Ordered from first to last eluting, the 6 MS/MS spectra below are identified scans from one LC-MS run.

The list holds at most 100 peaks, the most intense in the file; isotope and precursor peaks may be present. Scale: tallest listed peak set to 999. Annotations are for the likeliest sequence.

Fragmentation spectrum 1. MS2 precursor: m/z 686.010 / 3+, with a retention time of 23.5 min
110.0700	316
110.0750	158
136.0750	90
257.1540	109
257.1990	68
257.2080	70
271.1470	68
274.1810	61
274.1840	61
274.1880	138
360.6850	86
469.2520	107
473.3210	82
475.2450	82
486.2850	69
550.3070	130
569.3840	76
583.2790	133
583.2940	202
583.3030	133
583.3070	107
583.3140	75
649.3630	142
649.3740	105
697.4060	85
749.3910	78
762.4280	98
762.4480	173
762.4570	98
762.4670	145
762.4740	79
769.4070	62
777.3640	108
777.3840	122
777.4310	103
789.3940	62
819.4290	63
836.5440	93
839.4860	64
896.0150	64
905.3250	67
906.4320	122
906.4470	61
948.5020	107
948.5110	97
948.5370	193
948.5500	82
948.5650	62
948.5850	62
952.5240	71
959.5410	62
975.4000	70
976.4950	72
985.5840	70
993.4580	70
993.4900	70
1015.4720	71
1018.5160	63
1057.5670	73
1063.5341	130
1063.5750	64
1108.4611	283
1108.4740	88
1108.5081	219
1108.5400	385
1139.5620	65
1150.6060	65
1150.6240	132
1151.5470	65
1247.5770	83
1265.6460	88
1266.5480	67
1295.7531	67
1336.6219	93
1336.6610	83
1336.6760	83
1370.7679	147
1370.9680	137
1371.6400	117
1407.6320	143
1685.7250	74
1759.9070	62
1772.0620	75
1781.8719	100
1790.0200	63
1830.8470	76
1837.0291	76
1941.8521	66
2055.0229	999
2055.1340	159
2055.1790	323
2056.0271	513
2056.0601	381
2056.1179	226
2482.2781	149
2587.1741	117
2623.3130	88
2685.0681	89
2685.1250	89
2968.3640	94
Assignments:
274.1880  y2 +VR
550.3070  y4 +FE
649.3630  y5 +V
762.4480  y6 +L
948.5370  y7 +W
1063.5750  y8 +D
1150.6060  y9 +S
1336.6610  y11 +GE
469.2520  b5
583.2940  b6 +N
360.6850  b7²⁺ +H
777.3840  b8 +G
906.4320  b9 +E
993.4580  b10 +S
1108.4740  b11 +D
1407.6320  b13 +WL
257.1540  y2-NH3
749.3910  a8
2056.0271  precursor
110.0700  imm. H
Best hit: RPSGANHGESDWLVFEVR, probability 99%
PTMs: none; Cleavages seen: 11 of 17; Protein's organism: Homo sapiens

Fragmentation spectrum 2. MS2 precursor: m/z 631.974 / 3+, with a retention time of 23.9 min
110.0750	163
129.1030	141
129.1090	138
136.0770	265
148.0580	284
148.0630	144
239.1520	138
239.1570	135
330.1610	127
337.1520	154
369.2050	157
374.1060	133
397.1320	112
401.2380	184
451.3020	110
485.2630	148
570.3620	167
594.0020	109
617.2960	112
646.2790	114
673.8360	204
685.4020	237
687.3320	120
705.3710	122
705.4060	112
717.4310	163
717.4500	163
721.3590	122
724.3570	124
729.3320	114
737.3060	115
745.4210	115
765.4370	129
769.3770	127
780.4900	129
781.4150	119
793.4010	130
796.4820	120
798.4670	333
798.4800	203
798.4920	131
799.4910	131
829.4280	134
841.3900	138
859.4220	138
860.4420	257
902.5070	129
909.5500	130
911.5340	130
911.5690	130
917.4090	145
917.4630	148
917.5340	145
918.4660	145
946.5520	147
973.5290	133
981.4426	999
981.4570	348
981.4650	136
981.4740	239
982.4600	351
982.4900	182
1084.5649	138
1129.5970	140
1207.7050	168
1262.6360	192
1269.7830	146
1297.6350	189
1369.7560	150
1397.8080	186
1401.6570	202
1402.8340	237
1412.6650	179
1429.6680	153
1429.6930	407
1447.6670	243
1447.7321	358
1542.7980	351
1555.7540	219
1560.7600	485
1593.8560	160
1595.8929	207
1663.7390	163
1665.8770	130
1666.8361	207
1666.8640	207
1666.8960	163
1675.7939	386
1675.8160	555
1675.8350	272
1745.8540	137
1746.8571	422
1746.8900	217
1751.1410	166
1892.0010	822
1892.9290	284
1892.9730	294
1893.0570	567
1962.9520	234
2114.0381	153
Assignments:
148.0580  y1 +E
129.1030  b2²⁺ +KK
745.4210  b6
860.4420  b7 +D
973.5290  b8 +L
673.8360  b11²⁺ +EDE
1447.6670  b12 +T
724.3570  b12²⁺
1560.7600  b13 +I
1675.8160  b14 +D
1746.8571  b15 +A
1084.5649  b9-H2O
1429.6930  b12-H2O
1542.7980  b13-H2O
829.4280  b14-H2O²⁺
717.4310  a6
Best hit: KKM[Oxidation]DLIDLEDETIDAE, probability 99%
PTMs: oxidation on M3; Cleavages seen: 9 of 15; Protein's organism: Homo sapiens

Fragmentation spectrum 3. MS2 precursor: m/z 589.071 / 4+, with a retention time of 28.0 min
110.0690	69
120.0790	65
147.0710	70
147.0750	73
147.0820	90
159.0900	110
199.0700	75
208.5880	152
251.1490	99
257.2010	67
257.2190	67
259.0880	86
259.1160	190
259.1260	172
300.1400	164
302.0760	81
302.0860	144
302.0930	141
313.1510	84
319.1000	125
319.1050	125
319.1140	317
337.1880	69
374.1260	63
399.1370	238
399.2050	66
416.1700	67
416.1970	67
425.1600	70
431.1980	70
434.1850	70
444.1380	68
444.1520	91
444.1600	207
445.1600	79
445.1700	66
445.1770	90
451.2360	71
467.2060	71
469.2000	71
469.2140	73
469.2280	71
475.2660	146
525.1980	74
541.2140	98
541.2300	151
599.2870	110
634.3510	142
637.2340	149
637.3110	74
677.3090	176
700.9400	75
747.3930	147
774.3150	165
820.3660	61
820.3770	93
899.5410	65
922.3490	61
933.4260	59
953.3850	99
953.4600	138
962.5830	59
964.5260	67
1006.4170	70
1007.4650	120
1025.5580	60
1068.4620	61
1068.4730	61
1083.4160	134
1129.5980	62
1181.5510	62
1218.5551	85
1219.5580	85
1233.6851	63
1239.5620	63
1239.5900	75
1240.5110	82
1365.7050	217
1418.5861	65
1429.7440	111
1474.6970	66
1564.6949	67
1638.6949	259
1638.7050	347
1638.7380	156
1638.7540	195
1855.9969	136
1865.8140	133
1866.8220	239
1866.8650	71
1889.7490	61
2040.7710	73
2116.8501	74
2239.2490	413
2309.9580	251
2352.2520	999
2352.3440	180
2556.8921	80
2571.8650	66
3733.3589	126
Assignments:
434.1850  y4
677.3090  y6 +DK
953.3850  y8 +FE
1068.4620  y9 +D
1181.5510  y10 +L
1365.7050  y12 +AL
964.5260  y17²⁺
747.3930  b7
700.9400  b13²⁺
416.1700  y4-H2O
208.5880  y4-H2O²⁺
110.0690  imm. H
120.0790  imm. F
Best hit: LPNTALHLKALLDFEDKDGDK, probability 90%
PTMs: none; Cleavages seen: 8 of 20; Protein's organism: Homo sapiens

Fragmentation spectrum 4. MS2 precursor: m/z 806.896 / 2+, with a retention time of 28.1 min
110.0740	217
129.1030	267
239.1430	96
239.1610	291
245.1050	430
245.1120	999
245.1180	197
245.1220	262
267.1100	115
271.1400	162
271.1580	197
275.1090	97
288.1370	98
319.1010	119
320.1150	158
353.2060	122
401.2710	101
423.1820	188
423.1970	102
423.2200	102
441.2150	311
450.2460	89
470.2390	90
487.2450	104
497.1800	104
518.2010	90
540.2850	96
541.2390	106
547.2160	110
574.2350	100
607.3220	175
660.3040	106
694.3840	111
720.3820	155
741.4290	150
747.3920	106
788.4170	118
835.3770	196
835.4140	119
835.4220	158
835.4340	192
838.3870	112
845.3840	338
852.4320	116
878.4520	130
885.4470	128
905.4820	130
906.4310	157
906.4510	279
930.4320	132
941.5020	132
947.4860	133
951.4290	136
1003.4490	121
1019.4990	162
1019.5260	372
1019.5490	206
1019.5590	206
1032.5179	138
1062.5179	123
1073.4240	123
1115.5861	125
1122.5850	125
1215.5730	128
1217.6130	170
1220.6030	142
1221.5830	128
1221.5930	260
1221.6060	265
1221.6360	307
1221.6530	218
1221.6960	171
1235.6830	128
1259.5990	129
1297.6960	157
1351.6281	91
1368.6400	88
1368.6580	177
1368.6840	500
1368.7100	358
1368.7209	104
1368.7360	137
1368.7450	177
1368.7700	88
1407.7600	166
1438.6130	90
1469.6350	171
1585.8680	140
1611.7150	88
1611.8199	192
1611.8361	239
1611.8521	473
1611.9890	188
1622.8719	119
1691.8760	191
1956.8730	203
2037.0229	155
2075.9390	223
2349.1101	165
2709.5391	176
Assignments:
245.1120  y2 +PE
271.1400  b3 +AAQ
470.2390  b6 +AAG
720.3820  b8 +IH
835.4140  b9 +D
906.4510  b10 +A
1019.5260  b11 +I
1221.6060  b13 +MA
1368.6840  b14 +F
1351.6281  b14-NH3
878.4520  a10
110.0740  imm. H
Best hit: AAQAAGIHDAIMAFPE, probability 99%
PTMs: none; Cleavages seen: 8 of 15; Protein's organism: Homo sapiens

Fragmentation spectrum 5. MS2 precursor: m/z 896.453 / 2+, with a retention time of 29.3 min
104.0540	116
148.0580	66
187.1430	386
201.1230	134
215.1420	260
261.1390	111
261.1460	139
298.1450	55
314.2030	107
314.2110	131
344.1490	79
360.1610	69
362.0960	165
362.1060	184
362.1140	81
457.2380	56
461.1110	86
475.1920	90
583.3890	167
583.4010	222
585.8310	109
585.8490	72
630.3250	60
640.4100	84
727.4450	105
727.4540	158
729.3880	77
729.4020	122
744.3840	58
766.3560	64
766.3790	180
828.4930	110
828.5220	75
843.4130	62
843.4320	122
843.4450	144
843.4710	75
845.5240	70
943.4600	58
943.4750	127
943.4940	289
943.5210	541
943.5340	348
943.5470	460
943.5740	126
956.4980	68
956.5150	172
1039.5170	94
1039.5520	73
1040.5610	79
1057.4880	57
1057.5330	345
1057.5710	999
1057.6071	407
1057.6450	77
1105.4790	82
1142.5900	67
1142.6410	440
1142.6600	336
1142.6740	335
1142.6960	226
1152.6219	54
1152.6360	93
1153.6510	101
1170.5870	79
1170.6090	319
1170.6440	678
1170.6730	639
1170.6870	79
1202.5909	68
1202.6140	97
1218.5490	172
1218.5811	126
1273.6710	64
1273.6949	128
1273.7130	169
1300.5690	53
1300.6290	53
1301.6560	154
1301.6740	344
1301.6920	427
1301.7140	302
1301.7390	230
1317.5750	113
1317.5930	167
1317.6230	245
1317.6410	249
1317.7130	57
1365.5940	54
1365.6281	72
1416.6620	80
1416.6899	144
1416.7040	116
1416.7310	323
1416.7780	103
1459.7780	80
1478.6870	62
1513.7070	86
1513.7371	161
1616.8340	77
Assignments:
148.0580  y1 +E
261.1460  y2 +I
1365.5940  y12
1478.6870  y13 +L
215.1420  b2 +TI
314.2110  b3 +V
583.3890  b5 +LR
640.4100  b6 +G
727.4450  b7 +S
828.4930  b8 +T
943.5210  b9 +D
1057.5710  b10 +N
1170.6440  b11 +L
585.8310  b11²⁺
1301.6920  b12 +M
1416.7040  b13 +D
766.3790  b14²⁺ +D
1039.5520  b10-H2O
1040.5610  b10-NH3
1152.6360  b11-H2O
1153.6510  b11-NH3
1513.7371  b14-H2O
187.1430  a2
1142.6600  a11
1273.6949  a12
344.1490  internal DDI
360.1610  internal LMD
362.1060  internal MDD
475.1920  internal LMDD
104.0540  imm. M
Best hit: TIVLRGSTDNLMDDIE, probability 99%
PTMs: none; Cleavages seen: 14 of 15; Protein's organism: Homo sapiens

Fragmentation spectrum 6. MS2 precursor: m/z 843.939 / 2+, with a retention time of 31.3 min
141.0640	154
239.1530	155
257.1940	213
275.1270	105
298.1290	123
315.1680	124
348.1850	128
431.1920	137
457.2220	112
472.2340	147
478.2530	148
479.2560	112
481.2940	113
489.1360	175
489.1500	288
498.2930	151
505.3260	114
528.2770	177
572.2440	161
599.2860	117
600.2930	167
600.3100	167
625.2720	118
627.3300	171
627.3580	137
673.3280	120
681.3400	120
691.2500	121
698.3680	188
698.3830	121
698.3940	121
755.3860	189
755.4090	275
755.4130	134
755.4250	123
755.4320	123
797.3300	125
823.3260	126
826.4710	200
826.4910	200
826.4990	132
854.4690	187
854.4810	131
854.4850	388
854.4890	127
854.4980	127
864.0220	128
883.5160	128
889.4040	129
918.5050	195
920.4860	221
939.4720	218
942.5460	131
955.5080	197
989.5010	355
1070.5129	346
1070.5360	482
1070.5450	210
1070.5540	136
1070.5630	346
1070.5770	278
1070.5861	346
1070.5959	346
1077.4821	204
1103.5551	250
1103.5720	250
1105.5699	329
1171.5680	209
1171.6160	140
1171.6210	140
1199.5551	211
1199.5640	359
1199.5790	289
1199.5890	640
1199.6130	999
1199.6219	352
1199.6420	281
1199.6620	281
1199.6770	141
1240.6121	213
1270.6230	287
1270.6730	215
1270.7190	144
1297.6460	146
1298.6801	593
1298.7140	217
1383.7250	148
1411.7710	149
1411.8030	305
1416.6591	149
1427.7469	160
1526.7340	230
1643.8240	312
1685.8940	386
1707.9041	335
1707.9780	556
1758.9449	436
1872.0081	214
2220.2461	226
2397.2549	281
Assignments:
989.5010  y10
498.2930  b4
627.3580  b5 +E
698.3830  b6 +A
755.4090  b7 +G
854.4690  b8 +V
955.5080  b9 +T
478.2530  b9²⁺
1070.5450  b10 +D
1199.5890  b11 +E
600.2930  b11²⁺
1298.6801  b12 +V
1411.7710  b13 +L
1526.7340  b14 +D
599.2860  y6-H2O
1171.5680  y12-H2O
481.2940  b4-NH3
681.3400  b6-NH3
755.3860  b14-NH3²⁺
826.4710  a8
1270.6730  a12
Best hit: LRLDEAGVTDEVLDAA, probability 99%
PTMs: none; Cleavages seen: 11 of 15; Protein's organism: Homo sapiens

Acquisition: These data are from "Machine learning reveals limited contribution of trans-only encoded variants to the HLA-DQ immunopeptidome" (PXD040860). Sample source (organism): Homo sapiens. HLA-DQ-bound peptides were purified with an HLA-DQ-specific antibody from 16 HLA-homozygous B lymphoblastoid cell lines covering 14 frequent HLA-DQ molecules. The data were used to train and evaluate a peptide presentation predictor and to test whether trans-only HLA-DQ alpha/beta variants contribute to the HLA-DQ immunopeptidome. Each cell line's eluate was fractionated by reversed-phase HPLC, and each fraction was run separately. Sample details: run type: fraction series; strain: IHW09063; material: HLA-homozygous B lymphoblastoid cells; medium: RPMI with 15% fetal bovine serum and sodium pyruvate; extract: HLA-DQ-bound peptides (SPVL3 antibody affinity eluate); fraction: RP-HPLC fraction 23. Measurement was carried out with no protease digestion. The measurements were made on TripleTOF 5600.